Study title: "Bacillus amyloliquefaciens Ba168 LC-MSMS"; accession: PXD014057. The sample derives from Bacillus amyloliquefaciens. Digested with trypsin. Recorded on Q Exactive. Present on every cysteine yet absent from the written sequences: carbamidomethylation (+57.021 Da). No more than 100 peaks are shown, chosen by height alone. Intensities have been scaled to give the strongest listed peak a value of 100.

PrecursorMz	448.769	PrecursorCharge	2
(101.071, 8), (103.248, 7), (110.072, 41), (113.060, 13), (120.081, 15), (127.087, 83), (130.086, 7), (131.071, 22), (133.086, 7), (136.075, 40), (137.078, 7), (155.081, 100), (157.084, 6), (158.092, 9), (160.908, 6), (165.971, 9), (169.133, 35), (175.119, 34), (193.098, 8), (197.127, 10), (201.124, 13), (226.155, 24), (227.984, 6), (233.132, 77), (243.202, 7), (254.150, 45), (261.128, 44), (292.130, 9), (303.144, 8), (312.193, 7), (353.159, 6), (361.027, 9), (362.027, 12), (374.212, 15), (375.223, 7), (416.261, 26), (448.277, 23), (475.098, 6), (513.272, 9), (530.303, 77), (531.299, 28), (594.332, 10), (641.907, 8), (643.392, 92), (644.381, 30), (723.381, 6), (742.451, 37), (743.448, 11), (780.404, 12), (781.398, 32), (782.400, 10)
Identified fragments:
155.08  b2
643.39  y6
127.09  a2
530.30  y5
254.15  b3
742.45  y7
169.13  int. PV-CO
175.12  y1
416.26  y4
226.16  a3
743.45  y7 M+1
197.13  int. PV
513.27  y5-NH3
158.09  y1-NH3
Leading candidate: GPVINGIAR (99%)
Modified residues: none; Molecular formula: C39H69N13O11; Bonds covered: 5 of 8; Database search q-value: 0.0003